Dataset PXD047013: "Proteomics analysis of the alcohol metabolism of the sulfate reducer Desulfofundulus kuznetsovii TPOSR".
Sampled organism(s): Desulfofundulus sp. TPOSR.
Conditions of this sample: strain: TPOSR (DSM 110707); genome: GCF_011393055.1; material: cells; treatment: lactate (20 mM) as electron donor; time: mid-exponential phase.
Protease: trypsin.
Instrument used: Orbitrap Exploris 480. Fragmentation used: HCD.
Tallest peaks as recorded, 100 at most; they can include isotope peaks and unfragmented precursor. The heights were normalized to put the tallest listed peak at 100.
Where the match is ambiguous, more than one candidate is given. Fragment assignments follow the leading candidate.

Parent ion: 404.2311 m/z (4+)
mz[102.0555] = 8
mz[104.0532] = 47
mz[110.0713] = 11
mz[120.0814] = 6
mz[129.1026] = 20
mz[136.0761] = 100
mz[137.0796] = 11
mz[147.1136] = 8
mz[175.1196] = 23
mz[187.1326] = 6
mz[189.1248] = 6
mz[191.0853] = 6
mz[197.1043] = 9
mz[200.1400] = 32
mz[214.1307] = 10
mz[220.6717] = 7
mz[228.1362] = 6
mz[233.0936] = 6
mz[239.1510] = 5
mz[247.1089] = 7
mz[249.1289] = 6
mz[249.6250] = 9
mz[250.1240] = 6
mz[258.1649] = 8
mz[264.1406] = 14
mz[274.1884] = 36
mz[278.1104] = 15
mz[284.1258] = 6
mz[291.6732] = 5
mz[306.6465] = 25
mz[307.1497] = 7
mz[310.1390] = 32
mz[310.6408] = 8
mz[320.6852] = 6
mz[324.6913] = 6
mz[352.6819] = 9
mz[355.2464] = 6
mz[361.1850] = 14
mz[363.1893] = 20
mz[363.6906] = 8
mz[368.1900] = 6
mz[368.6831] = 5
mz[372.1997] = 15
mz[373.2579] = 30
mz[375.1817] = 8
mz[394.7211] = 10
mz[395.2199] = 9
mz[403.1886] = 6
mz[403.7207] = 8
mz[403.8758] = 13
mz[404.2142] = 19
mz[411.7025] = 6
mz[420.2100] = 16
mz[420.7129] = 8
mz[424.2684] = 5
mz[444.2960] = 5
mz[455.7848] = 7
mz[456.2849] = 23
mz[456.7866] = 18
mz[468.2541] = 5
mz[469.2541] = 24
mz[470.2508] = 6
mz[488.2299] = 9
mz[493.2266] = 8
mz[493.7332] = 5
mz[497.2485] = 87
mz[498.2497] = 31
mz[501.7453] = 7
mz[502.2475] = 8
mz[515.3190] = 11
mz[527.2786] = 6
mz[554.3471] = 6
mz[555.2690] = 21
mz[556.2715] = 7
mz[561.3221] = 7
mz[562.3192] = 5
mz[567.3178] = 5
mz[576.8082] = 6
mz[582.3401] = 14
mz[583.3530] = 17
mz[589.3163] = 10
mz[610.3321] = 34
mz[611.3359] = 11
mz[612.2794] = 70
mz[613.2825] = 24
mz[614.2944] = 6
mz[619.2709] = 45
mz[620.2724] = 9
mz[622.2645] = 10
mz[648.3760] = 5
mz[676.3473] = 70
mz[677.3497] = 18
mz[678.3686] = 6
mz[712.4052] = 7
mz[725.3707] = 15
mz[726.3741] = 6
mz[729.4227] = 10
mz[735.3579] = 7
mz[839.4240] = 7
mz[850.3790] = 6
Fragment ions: 175.1196 -> y1 +R | 274.1884 -> y2 +V | 373.2579 -> y3 +V | 187.1326 -> y3++ | 444.2960 -> y4 +A | 355.2464 -> b3 +VRV | 583.3530 -> b5 +LD | 712.4052 -> b6 +E | 239.1510 -> b2-NH3 | 120.0814 -> b2-NH3++ | 576.8082 -> b11-H2O++ | 102.0555 -> imm(E)
Possible sequences:
1. VRVLDEKDGTGAVVR [good]
Mods: none
Elemental formula: C68H120N22O23
Error: +3.5 ppm
Intensity explained: 11%
Bonds covered: 7 of 14
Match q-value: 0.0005
Measured neutral mass: 1612.895 Da